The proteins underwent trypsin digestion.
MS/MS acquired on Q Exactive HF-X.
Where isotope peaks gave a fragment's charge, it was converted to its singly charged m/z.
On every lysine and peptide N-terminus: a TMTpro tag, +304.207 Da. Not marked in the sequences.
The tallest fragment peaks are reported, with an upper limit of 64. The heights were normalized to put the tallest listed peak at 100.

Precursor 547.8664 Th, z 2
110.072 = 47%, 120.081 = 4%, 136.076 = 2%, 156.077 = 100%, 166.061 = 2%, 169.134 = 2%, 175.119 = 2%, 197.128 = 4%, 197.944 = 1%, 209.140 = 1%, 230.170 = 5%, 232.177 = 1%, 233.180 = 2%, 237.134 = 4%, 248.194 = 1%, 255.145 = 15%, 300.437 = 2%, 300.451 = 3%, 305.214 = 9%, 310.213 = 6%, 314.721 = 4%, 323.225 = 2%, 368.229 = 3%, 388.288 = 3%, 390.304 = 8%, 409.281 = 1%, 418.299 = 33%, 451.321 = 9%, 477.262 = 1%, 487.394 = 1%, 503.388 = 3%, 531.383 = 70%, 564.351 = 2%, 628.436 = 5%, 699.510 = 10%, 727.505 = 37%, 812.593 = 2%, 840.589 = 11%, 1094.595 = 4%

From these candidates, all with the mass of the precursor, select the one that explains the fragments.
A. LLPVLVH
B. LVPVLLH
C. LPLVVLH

Answer: A, LLPVLVH. The matched b and y ions number 9 for A, 2 for B and 5 for C.

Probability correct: 0.99
Labelled peaks: {"156.077": "y1", "531.383": "b2", "110.072": "H immonium", "727.505": "b4", "418.299": "b1", "255.145": "y2", "840.589": "b5", "699.510": "a4", "305.214": "tag ion", "390.304": "a1", "310.213": "LPV internal", "628.436": "b3", "237.134": "y2-H2O", "197.128": "PV internal", "503.388": "a2", "368.229": "y3", "169.134": "PV-CO internal", "812.593": "a5", "564.351": "y5", "409.281": "PVLV internal"}